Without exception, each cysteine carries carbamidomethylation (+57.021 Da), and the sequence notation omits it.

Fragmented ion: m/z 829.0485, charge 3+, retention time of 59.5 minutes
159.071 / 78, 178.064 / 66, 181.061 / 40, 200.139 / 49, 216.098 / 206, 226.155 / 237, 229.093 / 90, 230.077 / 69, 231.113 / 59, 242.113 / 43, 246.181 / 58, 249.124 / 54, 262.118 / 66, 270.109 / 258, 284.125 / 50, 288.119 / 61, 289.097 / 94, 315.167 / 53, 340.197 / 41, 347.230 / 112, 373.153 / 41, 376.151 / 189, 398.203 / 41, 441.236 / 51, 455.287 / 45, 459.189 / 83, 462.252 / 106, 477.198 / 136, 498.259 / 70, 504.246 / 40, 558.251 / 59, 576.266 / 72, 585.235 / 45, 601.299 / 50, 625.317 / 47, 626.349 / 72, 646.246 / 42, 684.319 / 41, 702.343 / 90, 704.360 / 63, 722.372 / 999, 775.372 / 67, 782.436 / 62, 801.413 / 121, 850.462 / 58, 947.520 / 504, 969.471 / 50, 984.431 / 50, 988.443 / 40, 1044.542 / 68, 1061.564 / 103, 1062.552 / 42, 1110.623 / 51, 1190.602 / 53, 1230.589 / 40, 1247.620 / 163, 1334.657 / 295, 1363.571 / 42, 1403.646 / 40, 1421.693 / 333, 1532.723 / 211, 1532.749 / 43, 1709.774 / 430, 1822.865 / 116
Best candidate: GTEFNNLCQSSGENPKPYDTVK
How sure: 99%
Other contenders: nothing close
Theoretical neutral mass: 2484.1227 Da | Precursor error: +0.4 ppm | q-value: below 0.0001 | Neutral mass: 2484.124 Da | Residues the ladder does not order: G1-E3, F4-N6, V21-K22
Assigned peaks:
ion	m/z
int(QS)	216.098
int(PK)	226.155
int(NN)	229.093
y2	246.181
int(FN)	262.118
b3-18	270.109
b3	288.119
int(CQ)	289.097
int(NPK)	340.197
y3	347.230
int(PYD)	376.151
y4	462.252
int(PYDT)	477.198
int(KPYD)	504.246
int(PYDTV)	576.266
int(PKPYD)	601.299
y5	625.317
b6-17	646.246
y13-18^2	702.343
y6-18	704.360
y6	722.372
y14^2	775.372
y7	850.462
y8	947.520
y9-17	1044.542
y9	1061.564
y10	1190.602
y11-17	1230.589
y11	1247.620
y12	1334.657
y13	1421.693
y14-17	1532.723
y15	1709.774
y16	1822.865

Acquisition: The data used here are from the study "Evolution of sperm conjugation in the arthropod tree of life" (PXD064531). Sample conditions: organism: Cuerna striata; material: spermatostyles (pooled from several males); extract: SDS-PAGE gel slice, in-gel tryptic digest; fraction: gel slice 2. Protease used: trypsin. Instrument of acquisition: Orbitrap Fusion Lumos.